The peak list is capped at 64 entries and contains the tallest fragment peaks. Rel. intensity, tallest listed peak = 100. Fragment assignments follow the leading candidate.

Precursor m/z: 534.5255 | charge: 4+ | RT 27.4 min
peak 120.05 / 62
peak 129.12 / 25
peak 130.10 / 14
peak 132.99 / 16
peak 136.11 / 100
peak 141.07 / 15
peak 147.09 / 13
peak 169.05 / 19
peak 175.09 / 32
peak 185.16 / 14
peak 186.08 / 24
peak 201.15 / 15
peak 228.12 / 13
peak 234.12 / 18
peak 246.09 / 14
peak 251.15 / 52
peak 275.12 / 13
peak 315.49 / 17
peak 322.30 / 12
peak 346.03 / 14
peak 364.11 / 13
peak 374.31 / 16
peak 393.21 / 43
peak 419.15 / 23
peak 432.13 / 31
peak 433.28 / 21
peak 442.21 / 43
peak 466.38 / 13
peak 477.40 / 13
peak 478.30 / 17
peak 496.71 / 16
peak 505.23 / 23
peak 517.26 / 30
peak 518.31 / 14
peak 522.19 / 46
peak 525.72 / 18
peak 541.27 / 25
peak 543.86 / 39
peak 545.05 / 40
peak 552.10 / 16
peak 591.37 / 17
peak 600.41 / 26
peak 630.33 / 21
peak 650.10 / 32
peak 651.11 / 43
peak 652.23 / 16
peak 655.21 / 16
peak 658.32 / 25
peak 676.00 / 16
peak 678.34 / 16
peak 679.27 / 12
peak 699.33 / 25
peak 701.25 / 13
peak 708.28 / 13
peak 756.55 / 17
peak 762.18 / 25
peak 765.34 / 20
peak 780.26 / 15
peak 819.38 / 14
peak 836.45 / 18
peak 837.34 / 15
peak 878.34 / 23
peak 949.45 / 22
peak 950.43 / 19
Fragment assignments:
175.09	y1+ +R
442.21	y4+ +GPL
541.27	y5+ +V
678.34	y6+ +H
765.34	y7+ +S
878.34	y8+ +L
949.45	y9+ +A
543.86	y10++ +H
600.41	y11++ +L
650.10	y12++ +V
699.33	y13++ +V
756.55	y14++ +N
836.45	y15++ +C[Carbamidomethyl]
186.08	b2+ +AN
525.72	b9++
136.11	immonium Y
Matches:
1. ANDYC[Carbamidomethyl]NVVLHALSHVGPLR (secure, 99%)
Elemental formula: C93H147N29O27S
Precursor mass error: -0.6 ppm
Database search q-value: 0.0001
Source protein: Ubiquitin carboxyl-terminal hydrolase 39 (Usp39, Q9VWP1)
Protein positions: 166-184
Species: Drosophila melanogaster
Neutral mass: 2134.073 Da
Order not fixed by the main ion series: A1-N2, D3-Y4, G16-L18

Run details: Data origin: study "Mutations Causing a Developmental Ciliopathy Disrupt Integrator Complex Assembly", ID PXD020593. Species in the dataset: Drosophila melanogaster and Homo sapiens. Recorded for this sample: strain: S2. Proteolysis: trypsin. The data come from Orbitrap Fusion. Expect fragment mass errors of up to 0.5 m/z.